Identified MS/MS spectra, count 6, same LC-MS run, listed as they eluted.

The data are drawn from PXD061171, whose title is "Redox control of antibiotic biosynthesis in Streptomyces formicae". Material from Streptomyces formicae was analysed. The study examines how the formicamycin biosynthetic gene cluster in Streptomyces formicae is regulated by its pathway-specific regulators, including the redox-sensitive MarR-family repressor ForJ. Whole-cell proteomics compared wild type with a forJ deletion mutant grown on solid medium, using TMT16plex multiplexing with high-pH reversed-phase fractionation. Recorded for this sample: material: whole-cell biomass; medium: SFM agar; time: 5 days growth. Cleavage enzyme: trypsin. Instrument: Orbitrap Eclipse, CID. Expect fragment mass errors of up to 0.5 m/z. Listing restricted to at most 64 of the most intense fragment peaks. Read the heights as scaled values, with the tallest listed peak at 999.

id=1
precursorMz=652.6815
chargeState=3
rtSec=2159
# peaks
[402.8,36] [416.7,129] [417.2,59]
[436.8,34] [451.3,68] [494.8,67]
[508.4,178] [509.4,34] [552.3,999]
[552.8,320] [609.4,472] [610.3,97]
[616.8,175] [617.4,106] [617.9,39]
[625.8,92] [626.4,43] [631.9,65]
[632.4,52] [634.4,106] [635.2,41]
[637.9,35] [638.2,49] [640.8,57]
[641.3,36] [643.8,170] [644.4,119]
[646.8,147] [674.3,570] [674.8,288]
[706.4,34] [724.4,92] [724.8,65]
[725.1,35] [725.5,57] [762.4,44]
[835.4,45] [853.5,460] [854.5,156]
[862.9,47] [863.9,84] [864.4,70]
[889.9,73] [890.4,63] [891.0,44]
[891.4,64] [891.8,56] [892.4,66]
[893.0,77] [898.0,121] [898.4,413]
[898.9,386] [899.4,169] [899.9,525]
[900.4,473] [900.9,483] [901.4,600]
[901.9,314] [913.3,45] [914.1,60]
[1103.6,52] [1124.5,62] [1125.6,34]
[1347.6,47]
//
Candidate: (tmtpro)-NRQEGVDEDTGK(tmtpro) - 99%
Modifications: a TMTpro tag on the N-terminus and a TMTpro tag on K12; Protein: Putative arginine/ornithine binding protein (KY5_5402c, A0A291QF40); Residues: 137-148
Explained peaks: 416.7 = b4++, 451.3 = y1, 494.8 = b6++, 508.4 = y2, 509.4 = y2 iso1, 552.3 = b7++, 609.4 = y3, 610.3 = y3 iso1, 616.8 = b8++, 646.8 = parent-H2O+++, 674.3 = b9++, 706.4 = y4-H2O, 724.4 = y4, 725.1 = b10++, 835.4 = y5-H2O, 853.5 = y5, 854.5 = y5 iso1, 1103.6 = b7, 1124.5 = y8, 1125.6 = y8 iso1, 1347.6 = b9

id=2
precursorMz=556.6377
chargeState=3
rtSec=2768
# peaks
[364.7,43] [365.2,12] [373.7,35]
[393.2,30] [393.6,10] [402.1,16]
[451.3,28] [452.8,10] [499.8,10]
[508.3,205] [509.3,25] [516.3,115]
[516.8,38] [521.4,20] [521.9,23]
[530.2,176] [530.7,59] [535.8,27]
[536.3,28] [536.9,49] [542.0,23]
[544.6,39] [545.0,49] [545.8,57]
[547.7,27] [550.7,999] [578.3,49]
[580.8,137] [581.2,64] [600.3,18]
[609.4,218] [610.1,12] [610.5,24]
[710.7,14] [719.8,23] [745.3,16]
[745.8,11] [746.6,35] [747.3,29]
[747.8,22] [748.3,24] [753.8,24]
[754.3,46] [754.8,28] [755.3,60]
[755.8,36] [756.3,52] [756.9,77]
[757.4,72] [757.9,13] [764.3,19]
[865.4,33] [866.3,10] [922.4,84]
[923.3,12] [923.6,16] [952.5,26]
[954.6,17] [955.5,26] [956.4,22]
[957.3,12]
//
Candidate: (tmtpro)-SGEWTGHTGK(tmtpro) - 99%
Modifications: a TMTpro tag on the N-terminus and a TMTpro tag on K10; Protein: Glucose-6-phosphate isomerase (pgi, A0A291Q622); Residues: 138-147
Explained peaks: 451.3 = y1, 508.3 = y2, 509.3 = y2 iso1, 530.2 = b7++, 545.8 = y7++, 550.7 = parent-H2O+++, 578.3 = b3, 580.8 = b8++, 609.4 = y3, 865.4 = b5, 866.3 = b5 iso1, 922.4 = b6, 923.3 = b6 iso1

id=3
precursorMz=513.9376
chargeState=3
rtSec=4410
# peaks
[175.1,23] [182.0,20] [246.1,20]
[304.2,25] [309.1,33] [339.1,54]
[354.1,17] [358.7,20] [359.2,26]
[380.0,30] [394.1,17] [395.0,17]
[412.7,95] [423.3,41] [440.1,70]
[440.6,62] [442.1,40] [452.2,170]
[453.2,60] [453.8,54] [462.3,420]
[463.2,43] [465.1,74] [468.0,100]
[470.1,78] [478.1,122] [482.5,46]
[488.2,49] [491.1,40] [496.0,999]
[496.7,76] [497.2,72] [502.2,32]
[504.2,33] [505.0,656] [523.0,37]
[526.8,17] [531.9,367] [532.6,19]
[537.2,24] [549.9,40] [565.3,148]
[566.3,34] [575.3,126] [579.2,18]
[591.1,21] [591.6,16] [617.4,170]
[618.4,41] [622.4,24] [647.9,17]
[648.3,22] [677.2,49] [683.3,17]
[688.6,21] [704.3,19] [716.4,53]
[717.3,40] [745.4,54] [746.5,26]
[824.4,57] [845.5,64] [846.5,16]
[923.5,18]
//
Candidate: (tmtpro)-EQDFVEEIAR - 90%
Modifications: a TMTpro tag on the N-terminus; Protein: Quinone oxidoreductase (KY5_4126, A0A291QCE0); Residues: 193-202
Explained peaks: 175.1 = y1, 246.1 = y2, 358.7 = y6++, 412.7 = b4++, 462.3 = b5++, 488.2 = y4, 617.4 = y5, 618.4 = y5 iso1, 677.2 = b3, 716.4 = y6, 824.4 = b4, 923.5 = b5

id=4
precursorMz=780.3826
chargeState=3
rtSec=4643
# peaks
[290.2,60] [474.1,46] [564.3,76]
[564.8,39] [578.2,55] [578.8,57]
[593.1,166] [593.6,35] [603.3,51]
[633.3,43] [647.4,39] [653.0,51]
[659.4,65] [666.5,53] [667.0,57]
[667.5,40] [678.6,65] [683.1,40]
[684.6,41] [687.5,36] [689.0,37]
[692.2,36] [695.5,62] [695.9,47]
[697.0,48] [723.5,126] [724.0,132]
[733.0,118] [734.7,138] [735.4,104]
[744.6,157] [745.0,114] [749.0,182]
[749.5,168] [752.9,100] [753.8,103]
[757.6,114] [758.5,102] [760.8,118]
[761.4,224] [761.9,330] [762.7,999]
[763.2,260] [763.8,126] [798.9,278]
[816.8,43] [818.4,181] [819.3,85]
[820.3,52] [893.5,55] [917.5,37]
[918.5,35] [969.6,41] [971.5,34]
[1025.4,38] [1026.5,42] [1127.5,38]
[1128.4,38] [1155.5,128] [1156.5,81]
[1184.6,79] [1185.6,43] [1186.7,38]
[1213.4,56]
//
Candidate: (tmtpro)-SDDAEADFGPLVSQEALDR - 90%
Modifications: a TMTpro tag on the N-terminus; Protein: methylmalonate-semialdehyde dehydrogenase (CoA acylating) (KY5_7614, A0A291QM61); Residues: 315-333
Explained peaks: 290.2 = y2, 474.1 = y4, 564.3 = y10++, 593.1 = y11++, 603.3 = y5, 666.5 = y12++, 724.0 = y13++, 761.4 = b12++, 818.4 = y7, 819.3 = y7 iso1, 893.5 = b6, 917.5 = y8, 1155.5 = b8, 1156.5 = b8 iso1, 1184.6 = y11, 1185.6 = y11 iso1

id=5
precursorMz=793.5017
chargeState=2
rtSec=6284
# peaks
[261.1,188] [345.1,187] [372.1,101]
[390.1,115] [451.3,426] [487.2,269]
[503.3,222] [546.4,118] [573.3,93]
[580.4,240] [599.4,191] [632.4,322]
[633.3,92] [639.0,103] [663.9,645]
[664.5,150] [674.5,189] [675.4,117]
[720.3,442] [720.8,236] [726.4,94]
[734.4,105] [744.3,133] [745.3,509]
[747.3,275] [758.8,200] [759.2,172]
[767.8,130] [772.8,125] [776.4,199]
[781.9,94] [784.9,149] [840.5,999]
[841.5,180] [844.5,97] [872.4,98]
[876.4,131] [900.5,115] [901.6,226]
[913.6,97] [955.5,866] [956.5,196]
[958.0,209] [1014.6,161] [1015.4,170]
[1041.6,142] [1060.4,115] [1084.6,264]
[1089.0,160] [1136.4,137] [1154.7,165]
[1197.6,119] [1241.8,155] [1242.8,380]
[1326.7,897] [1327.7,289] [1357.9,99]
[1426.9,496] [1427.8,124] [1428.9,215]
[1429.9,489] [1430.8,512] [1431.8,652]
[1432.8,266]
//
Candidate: (tmtpro)-GALQLLLLDAVR - 90%
Modifications: a TMTpro tag on the N-terminus; Protein: Salicylate hydroxylase (KY5_2781c, A0A291Q7W5); Residues: 103-114
Explained peaks: 345.1 = y3, 546.4 = b3, 573.3 = y5, 674.5 = b4, 900.5 = b6, 1241.8 = b9

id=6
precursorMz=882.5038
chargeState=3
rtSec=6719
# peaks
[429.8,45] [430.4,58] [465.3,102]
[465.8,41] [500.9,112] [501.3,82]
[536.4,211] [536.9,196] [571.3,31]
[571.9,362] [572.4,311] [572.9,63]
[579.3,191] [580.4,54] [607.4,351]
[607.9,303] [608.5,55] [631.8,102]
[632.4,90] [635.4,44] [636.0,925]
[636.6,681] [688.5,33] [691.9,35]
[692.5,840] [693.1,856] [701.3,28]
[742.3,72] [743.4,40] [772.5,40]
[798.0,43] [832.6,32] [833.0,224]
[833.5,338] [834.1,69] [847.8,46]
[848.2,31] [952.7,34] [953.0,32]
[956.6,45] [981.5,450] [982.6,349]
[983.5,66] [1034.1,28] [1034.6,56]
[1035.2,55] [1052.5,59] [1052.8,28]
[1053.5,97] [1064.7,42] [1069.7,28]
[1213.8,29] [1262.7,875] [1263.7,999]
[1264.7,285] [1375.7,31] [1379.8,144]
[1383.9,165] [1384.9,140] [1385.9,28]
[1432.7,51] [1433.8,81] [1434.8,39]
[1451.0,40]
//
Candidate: (tmtpro)-VDLLLAAAAAGLPLAPAAYPSGYR - 90%
Modifications: a TMTpro tag on the N-terminus; Protein: DNA primase/polymerase bifunctional N-terminal domain-containing protein (KY5_2278c, A0A291Q703); Residues: 34-57
Explained peaks: 465.3 = y4-NH3 or b6++, 500.9 = b7++, 501.3 = b2-H2O, 536.4 = b8++, 571.9 = b9++, 579.3 = y5, 580.4 = y5 iso1, 631.8 = y12++, 632.4 = b3, 636.0 = b11++, 688.5 = y13++, 692.5 = b12++, 742.3 = y6, 743.4 = y6 iso1, 833.0 = b15++, 952.7 = b18++, 981.5 = y9, 982.6 = y9 iso1, 1034.1 = b19++, 1052.5 = y10, 1053.5 = b8-H2O, 1213.8 = b10, 1262.7 = y12, 1375.7 = y13, 1383.9 = b12, 1384.9 = b12 iso1, 1432.7 = y14